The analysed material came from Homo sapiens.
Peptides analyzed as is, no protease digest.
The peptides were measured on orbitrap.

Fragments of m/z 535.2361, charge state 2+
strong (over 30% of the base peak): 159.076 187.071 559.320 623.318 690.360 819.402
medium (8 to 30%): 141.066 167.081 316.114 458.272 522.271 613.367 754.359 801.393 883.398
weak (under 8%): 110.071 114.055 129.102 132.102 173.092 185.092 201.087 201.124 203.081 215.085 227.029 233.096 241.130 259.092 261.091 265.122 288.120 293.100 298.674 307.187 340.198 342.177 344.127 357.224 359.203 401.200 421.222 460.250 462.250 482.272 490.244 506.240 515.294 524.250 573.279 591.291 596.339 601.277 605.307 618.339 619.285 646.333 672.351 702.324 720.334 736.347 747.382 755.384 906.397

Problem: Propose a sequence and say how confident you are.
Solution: DAEMTTRM[Oxidation]V 0.99

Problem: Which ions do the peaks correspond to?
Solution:
m/z 265.12: y2
m/z 421.22: y3
m/z 522.27: y4
m/z 623.32: y5
m/z 754.36: y6
m/z 883.40: y7
m/z 187.07: b2
m/z 316.11: b3
m/z 201.12: y2-CH4SO
m/z 357.22: y3-CH4SO
m/z 458.27: y4-CH4SO
m/z 559.32: y5-CH4SO
m/z 605.31: y5-H2O
m/z 690.36: y6-CH4SO
m/z 736.35: y6-H2O
m/z 819.40: y7-CH4SO
m/z 159.08: a2
m/z 288.12: a3
m/z 173.09: internal AE-CO
m/z 201.09: internal AE
m/z 215.09: internal MT-H2O
m/z 233.10: internal MT
m/z 261.09: internal EM
m/z 359.20: internal TTR
m/z 490.24: internal MTTR
m/z 506.24: internal TTRM[Oxidation]